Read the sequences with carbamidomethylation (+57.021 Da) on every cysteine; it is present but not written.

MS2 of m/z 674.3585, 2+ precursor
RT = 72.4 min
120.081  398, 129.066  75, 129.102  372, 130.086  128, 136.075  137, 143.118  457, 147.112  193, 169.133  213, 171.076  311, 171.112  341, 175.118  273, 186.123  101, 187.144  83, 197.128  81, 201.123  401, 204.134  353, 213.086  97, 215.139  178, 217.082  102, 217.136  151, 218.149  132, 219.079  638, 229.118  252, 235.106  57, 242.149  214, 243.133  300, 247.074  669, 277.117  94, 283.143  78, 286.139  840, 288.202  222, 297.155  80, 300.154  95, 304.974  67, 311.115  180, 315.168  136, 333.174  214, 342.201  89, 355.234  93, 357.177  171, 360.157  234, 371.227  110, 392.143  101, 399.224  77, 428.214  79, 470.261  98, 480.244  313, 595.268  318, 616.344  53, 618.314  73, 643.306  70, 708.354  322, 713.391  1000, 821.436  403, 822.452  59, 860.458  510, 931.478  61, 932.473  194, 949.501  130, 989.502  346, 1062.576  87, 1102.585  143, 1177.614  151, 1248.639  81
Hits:
* VADLQLIDFEGK: 0.99
Chemical formula: C61H98N14O20
Monoisotopic mass: 1346.7082 Da
Precursor error: -4.3 ppm
Bond coverage: 11 of 11
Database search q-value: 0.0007
Protein's organism: Mus musculus
Matched peaks: 286.14 b3 | 143.12 a2 | 821.44 y7 | 120.08 imm(F) | 129.10 y1-H2O | 204.13 y2 | 171.11 b2 | 708.35 y6 | 595.27 y5 | 480.24 y4 | 333.17 y3 | 932.47 y8-NH3 | 147.11 y1 | 357.18 internal-DLQ | 1177.61 y10 | 315.17 y3-H2O | 949.50 y8 | 130.09 y1-NH3 | 371.23 a4 | 186.12 y2-H2O | 392.14 internal-DFE | 470.26 internal-DLQL | 300.15 internal-ADL | 355.23 internal-LQL | 342.20 internal-LID | 1062.58 y9 | 1248.64 y11 | 428.21 internal-ADLQ | 399.22 b4 | 931.48 y8-H2O

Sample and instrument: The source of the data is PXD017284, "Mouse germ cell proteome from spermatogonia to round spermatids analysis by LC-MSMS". Organism: Mus musculus. Enzyme used for proteolysis: trypsin. Fragment spectra were generated by HCD and measured on Q Exactive HF.